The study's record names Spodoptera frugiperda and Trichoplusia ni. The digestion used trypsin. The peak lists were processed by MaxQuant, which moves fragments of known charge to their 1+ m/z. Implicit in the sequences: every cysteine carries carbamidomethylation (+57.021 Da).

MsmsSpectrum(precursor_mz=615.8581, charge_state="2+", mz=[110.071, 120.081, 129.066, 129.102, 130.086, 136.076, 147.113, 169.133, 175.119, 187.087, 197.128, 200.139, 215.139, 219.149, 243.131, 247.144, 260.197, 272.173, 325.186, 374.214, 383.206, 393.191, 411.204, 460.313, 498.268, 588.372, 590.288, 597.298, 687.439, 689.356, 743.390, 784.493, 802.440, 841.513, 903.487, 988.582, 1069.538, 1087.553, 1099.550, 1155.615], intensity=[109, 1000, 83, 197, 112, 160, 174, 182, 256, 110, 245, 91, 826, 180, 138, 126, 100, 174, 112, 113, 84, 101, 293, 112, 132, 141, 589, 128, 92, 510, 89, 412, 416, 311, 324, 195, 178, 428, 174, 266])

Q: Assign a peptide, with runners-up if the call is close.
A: EIFGPVQSILK, probability 99%

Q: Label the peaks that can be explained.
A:
y1: 147.113
y2: 260.197
y4: 460.313
y5: 588.372
y6: 687.439
y7: 784.493
y8: 841.513
y9: 988.582
b2: 243.131
y1-H2O: 129.102
y1-NH3: 130.086
a2: 215.139
internal PVQ: 325.186
imm. F: 120.081

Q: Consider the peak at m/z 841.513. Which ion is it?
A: The ion y8 gives the peak at m/z 841.513; it corresponds to the last 8 residues (GPVQSILK), charge 1+.

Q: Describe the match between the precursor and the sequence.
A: The deviation from the calculated m/z of 615.8583 is -0.3 ppm.

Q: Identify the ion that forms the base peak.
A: mz=120.081; ion=imm. F; description=the immonium ion of phenylalanine